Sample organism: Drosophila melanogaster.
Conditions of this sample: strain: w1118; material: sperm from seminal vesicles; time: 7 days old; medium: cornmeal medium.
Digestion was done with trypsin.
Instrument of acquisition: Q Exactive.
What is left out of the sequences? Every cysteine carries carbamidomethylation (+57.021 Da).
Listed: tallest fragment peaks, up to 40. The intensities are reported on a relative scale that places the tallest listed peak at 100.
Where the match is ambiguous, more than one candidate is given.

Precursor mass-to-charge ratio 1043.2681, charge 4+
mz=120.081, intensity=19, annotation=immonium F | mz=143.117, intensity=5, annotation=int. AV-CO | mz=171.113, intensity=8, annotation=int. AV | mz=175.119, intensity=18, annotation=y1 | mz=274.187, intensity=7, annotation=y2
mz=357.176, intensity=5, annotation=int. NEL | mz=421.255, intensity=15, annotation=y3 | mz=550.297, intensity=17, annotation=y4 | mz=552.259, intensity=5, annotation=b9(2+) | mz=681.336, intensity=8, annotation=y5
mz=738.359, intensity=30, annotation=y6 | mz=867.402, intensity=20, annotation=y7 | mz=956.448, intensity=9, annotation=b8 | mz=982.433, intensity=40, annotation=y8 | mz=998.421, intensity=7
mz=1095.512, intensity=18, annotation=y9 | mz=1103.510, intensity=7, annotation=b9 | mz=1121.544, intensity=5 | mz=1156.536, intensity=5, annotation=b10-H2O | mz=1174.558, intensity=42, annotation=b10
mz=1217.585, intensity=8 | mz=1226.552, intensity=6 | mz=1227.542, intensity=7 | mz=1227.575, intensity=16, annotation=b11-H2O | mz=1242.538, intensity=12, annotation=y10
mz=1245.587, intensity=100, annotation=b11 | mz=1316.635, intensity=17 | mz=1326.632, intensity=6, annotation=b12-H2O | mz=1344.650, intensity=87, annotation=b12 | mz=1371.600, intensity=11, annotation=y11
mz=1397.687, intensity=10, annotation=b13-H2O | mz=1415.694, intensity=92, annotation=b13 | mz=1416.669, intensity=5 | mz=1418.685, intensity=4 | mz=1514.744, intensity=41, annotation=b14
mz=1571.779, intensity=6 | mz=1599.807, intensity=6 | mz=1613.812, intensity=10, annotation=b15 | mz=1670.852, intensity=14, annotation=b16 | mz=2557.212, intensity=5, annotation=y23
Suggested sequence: VFHNIDTEFAAVAVVGVGLEGIGFNELEM(+15.99)LDEGMEFVR
Conf.: 90%
Modifications: oxidation on M29; Molecular formula: C187H285N45O59S2; Calculated mass: 4169.0126 Da; Precursor mass error: +7.4 ppm; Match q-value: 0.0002; Protein: Cytosol aminopeptidase (S-Lap7, Q500X4); Organism: Drosophila melanogaster; Precursor neutral mass: 4169.043 Da; Residues whose order the peaks leave open: V1-E8, V17-L27